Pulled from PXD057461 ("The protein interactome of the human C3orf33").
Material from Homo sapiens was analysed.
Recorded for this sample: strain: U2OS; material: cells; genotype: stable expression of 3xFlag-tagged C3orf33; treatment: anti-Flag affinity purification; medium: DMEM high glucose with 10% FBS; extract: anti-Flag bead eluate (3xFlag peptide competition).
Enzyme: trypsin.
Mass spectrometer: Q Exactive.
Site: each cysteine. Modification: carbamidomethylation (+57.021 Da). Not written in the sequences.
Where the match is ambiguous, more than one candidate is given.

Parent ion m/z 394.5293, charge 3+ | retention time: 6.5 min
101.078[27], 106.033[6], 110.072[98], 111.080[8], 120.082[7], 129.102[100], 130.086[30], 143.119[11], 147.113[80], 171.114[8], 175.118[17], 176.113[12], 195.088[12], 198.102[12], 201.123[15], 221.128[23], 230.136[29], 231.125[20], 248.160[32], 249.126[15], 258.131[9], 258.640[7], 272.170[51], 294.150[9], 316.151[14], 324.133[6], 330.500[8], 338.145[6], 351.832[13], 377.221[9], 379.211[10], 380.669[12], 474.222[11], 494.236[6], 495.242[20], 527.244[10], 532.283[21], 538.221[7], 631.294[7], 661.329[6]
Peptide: KHGLAHDEM[Oxidation]K
P(correct): 99%
PTMs: oxidation on M9 | Elemental formula: C49H80N16O16S | Calculated mass: 1180.5659 Da | Intensity explained: 47% | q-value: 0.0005 | Organism: Homo sapiens | Measured neutral mass: 1180.566 Da
Fragment matches:
y1-H2O	129.102
immonium H	110.072
y1	147.113
y1-NH3	130.086
y9+++	351.832
y4-CH4SO	474.222
internal-HGLA	379.211
y9++	527.244
y2	294.150
y4	538.221
internal-AHD	324.133
y5++	338.145